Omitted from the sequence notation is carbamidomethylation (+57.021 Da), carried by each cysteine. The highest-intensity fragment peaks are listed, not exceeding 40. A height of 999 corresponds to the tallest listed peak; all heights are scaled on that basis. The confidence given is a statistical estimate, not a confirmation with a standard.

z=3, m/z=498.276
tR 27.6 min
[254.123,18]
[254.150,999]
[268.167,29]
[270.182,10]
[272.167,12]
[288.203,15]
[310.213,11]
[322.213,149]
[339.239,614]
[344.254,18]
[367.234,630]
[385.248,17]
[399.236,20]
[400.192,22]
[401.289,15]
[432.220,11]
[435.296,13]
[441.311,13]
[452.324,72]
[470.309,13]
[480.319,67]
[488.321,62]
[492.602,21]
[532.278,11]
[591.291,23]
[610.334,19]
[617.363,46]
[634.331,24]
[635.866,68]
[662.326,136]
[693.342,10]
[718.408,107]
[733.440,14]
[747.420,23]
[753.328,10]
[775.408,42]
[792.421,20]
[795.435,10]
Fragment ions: 288.203 [y2], 401.289 [y3], 470.309 [y4-H2O], 488.321 [y4], 492.602 [precursor-NH3(3+)], 591.291 [b5], 617.363 [y5], 634.331 [a6], 662.326 [b6], 718.408 [y6], 747.420 [a7], 775.408 [b7]
Peptide: ERFSAAITESLLR, probability 90%
Elemental formula: C65H109N19O21
Intensity explained: 15%
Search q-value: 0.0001
From protein: Methylenetetrahydrofolate--tRNA-(uracil-5-)-methyltransferase TrmFO (trmFO, Q9S449)
Species: Myxococcus xanthus
Precursor neutral mass: 1491.806 Da

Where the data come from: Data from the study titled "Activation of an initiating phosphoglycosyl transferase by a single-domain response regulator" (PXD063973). The sample was taken from Myxococcus xanthus DK 1622. The sample: strain: DK1622 background; material: cells. The peptides come from proteins digested with trypsin. The measurements used Orbitrap Exploris 480 as the mass spectrometer and HCD for fragmentation.